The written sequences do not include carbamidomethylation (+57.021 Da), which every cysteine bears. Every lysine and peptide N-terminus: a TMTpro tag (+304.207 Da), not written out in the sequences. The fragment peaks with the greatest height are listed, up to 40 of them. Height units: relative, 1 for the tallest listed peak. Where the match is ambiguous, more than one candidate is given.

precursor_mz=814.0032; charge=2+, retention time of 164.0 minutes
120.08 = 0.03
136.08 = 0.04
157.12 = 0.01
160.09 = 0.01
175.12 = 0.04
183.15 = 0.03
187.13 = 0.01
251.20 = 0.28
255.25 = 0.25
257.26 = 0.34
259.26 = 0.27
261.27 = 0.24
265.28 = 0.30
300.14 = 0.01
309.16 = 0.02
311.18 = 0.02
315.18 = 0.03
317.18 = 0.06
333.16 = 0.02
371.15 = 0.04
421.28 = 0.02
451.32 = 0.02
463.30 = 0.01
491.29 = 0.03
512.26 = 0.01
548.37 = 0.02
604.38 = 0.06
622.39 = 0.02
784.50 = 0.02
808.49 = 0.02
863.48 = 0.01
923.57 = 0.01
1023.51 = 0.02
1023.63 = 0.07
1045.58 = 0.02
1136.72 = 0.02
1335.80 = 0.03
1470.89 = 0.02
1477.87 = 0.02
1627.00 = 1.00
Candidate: WLPLNANILLR (confidence 0.90)
PTMs: only the fixed ones | Intensity explained: 35% | Cleavages seen: 3 of 10 | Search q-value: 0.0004 | Measured neutral mass: 1625.992 Da | Residues whose order the peaks leave open: P3-L10
Fragment ions: y1 = 175.12; a1 = 463.30; b1 = 491.29; b2 = 604.38; y9 = 1023.63; y10 = 1136.72; precursor = 1627.00

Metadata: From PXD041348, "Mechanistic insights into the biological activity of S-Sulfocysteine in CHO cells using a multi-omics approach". Species of origin: Cricetulus griseus. Recorded for this sample: run type: fraction series; strain: CHO-K1 GS; material: cells; extract: tryptic peptides, high pH reversed-phase fraction; fraction: fraction 4. Cleavage enzyme: trypsin. Data acquired on timsTOF Pro.